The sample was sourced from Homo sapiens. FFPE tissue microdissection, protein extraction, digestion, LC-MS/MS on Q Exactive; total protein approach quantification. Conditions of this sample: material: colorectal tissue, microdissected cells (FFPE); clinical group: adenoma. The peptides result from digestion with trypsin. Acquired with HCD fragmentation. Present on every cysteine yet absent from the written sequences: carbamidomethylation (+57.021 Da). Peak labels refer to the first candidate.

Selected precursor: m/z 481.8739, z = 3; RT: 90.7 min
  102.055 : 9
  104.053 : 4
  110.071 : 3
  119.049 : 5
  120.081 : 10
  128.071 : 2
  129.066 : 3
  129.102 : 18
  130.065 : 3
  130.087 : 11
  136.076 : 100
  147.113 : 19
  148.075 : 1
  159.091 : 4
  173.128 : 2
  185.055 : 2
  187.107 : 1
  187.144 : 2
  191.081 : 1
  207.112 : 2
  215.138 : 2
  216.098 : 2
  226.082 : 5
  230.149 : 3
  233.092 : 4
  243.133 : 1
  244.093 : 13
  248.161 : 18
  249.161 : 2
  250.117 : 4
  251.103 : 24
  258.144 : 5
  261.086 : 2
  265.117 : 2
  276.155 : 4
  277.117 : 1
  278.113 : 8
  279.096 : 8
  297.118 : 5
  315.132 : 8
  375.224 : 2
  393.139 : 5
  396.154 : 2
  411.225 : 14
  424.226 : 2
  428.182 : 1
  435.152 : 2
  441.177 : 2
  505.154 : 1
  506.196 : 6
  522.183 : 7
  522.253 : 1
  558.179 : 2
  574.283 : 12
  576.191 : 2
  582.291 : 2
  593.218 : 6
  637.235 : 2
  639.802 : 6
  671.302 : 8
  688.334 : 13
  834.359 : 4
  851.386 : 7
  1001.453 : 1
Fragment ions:
| m/z | ion |
|---|---|
| 147.113 | y_1 +K |
| 248.161 | y_2 +T |
| 411.225 | y_3 +Y |
| 574.283 | y_4 +Y |
| 688.334 | y_5 +N |
| 851.386 | y_6 +Y |
| 279.096 | b_2 +DY |
| 393.139 | b_3 +N |
| 522.183 | b_4 +E |
| 593.218 | b_5 +A |
| 129.102 | y_1-H2O |
| 130.087 | y_1-NH3 |
| 230.149 | y_2-H2O |
| 671.302 | y_5-NH3 |
| 834.359 | y_6-NH3 |
| 261.086 | b_2-H2O |
| 505.154 | b_4-NH3 |
| 576.191 | b_5-NH3 |
| 251.103 | a_2 |
| 216.098 | int NE-CO |
| 226.082 | int NE-H2O |
| 244.093 | int NE |
| 250.117 | int YN-CO |
| 265.117 | int YT |
| 278.113 | int YN |
| 297.118 | int NEA-H2O |
| 315.132 | int NEA |
| 428.182 | int YYT |
| 441.177 | int YNY |
| 102.055 | imm E |
| 136.076 | imm Y |
Ranked matches:
#1 DYNEAYNYYTK (99%)
Modifications: none; Calculated mass: 1442.5990 Da; Backbone bonds with an ion: 9 of 10; From protein: DnaJ homolog subfamily C member 7 (DNAJC7, Q99615); Neutral mass: 1442.600 Da; Order not shown by the fragments: D1-Y2